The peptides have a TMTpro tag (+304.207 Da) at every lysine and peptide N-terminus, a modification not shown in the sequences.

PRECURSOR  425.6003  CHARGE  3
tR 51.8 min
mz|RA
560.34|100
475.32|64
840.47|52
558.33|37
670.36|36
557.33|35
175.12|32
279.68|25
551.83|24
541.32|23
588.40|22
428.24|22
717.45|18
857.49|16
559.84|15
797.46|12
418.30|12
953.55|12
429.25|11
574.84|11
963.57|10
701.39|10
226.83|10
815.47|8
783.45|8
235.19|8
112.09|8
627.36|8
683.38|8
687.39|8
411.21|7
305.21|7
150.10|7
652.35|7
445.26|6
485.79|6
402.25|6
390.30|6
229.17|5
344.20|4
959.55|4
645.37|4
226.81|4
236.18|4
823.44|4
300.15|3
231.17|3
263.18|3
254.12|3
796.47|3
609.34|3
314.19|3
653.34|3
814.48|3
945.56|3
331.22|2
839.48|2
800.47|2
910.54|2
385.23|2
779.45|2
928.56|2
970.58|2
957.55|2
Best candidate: LGIEINRR - secure, 99%
Monoisotopic mass: 1273.7791 Da
Precursor mass error: -0.0 ppm
Explained intensity: 50%
Backbone bonds with an ion: 7 of 7
Annotated peaks: 112.09 (R-17 immonium); 175.12 (y1); 279.68 (y4(2+)); 300.15 (internal GIE); 305.21 (cleaved tag); 314.19 (y2-17); 331.22 (y2); 344.20 (y5(2+)); 390.30 (a1); 418.30 (b1); 428.24 (y3-17); 429.25 (y7(2+)); 445.26 (y3); 475.32 (b2); 541.32 (y4-17); 588.40 (b3); 670.36 (y5-17); 687.39 (y5); 717.45 (b4); 783.45 (y6-17); 800.47 (y6); 839.48 (y7-18); 840.47 (y7-17); 857.49 (y7)

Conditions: Digestion enzyme: trypsin. MS instrument: Orbitrap Fusion Lumos.